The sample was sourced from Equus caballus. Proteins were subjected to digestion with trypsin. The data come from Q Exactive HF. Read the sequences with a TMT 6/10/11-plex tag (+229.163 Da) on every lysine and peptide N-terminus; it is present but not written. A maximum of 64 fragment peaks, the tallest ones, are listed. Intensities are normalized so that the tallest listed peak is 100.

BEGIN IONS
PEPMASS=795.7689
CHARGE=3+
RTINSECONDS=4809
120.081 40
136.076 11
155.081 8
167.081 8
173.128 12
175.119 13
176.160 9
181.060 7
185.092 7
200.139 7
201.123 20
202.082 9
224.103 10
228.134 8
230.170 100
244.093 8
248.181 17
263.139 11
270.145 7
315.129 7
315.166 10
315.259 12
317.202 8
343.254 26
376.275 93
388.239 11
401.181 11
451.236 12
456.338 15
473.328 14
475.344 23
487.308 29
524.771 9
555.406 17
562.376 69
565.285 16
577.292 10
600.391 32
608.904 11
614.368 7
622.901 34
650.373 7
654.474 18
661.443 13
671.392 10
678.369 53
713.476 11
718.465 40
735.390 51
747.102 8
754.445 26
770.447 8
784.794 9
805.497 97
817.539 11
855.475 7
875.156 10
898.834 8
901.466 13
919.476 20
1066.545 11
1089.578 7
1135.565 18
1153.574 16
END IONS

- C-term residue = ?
  K (lysine).

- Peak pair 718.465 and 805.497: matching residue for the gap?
  The peaks are 87.032 apart, matching serine (S) with residue mass 87.032.

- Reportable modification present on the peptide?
  Yes, record oxidation on M2.

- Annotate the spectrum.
  376.275 y1 +K
475.344 y2 +V
562.376 y3 +S
661.443 y4 +V
718.465 y5 +G
805.497 y6 +S
317.202 b1 +S
565.285 b3 +M(ox)T
678.369 b4 +L
735.390 b5 +G
919.476 b7 +PS
1066.545 b8 +F
1153.574 b9 +S
614.368 b4-CH4SO
671.392 b5-CH4SO
855.475 b7-CH4SO
901.466 b7-H2O
1089.578 b9-CH4SO
1135.565 b9-H2O
650.373 a4
155.081 internal GP
167.081 internal PS-H2O
173.128 internal SL-CO
185.092 internal PS
200.139 internal NI-CO
201.123 internal SL
202.082 internal SN
228.134 internal NI
315.166 internal LSN
120.081 immonium F
230.170 intact tag

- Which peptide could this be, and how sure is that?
  SM(ox)TLGPSFSLSNISGVSVK
Chance of being right: 0.99

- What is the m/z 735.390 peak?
  m/z 735.390 = b5; the first 5 residues (SMTLG), charge 1+.